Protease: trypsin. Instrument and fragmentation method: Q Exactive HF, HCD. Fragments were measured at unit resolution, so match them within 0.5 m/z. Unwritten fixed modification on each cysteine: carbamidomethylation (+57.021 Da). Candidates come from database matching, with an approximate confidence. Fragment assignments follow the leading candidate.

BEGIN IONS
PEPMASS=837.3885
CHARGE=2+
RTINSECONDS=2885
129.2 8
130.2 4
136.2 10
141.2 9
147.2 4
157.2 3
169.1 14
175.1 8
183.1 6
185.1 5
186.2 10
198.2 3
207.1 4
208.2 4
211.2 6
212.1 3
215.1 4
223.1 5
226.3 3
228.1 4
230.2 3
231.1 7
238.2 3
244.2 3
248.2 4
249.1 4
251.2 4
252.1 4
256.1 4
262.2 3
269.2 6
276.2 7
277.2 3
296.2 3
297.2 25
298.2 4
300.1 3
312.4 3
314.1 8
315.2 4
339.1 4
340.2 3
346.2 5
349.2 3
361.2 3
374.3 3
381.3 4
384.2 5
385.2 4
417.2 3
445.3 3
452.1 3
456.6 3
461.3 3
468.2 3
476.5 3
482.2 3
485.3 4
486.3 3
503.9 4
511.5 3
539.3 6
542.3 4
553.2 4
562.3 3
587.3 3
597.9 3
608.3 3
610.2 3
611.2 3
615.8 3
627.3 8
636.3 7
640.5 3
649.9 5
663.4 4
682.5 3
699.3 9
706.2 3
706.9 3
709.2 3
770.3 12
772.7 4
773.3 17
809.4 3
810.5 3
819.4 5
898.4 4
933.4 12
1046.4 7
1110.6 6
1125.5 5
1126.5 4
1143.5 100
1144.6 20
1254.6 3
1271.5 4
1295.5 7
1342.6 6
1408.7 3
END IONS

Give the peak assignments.
y1 175.1; y4 482.2; y5 539.3; y6 699.3; y7 770.3; y8 933.4; y9 1046.4; y10 1143.5; y12 1342.6; y2-NH3 215.1; y10-H2O 1125.5; y11-NH3 1254.6; y11-H2O(2+) 627.3; b3-H2O 314.1; b6-H2O 610.2; a2 207.1; immonium Y 136.2; y10 M+1 1144.6

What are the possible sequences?
FSPAQPLYACGSYGR (confidence 99%)

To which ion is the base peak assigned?
m/z 1143.5 is assigned as y10, that is, the last 10 residues (PLYACGSYGR), charge 1+.

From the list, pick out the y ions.
y1, y4, y5, y6, y7, y8, y9, y10 and y12.